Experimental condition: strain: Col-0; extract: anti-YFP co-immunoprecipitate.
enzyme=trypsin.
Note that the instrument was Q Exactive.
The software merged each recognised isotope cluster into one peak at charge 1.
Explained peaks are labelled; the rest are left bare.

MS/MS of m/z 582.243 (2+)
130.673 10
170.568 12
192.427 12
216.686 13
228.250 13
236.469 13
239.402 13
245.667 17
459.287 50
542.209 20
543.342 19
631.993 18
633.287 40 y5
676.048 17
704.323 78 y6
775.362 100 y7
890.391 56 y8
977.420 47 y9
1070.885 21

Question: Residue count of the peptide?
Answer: 11 residues in total.

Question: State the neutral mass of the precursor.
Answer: It comes to 1162.471 Da, via (m/z − 1.00728) × 2.

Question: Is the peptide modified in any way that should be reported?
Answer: No.

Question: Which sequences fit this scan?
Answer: DASDAAAEEER - 0.99

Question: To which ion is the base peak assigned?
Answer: The peak at m/z 775.362 belongs to y7, i.e. the last 7 residues (AAAEEER), charge 1+.

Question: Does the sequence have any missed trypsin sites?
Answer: There are none.